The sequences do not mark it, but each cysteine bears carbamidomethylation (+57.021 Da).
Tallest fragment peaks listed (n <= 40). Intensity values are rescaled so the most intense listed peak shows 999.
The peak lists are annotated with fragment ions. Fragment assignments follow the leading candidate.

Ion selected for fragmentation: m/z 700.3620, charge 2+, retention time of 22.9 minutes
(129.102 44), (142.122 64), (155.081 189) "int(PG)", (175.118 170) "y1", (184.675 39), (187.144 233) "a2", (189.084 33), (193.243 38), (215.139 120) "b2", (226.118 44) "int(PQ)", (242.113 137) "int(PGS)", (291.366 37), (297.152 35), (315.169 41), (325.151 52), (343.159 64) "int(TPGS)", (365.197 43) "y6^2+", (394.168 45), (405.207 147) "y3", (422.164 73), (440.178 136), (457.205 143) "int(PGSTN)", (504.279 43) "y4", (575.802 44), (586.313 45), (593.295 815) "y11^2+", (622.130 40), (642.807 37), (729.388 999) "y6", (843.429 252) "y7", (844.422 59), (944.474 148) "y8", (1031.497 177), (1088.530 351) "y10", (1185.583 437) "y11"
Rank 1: ITPGSTNPQVTER
Confidence: confident
Not ruled out: none in contention
Modifications: none; Calculated monoisotopic mass: 1398.7103 Da; Precursor mass error: -0.6 ppm; Share of listed intensity explained: 81%; Cleavages seen: 8 of 12; Neutral mass: 1398.709 Da; Residues the ladder does not order: I1-T2, G4-S5, P8-Q9, T11-E12

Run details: Proteolysis was carried out with trypsin. Spectra were acquired on Q Exactive.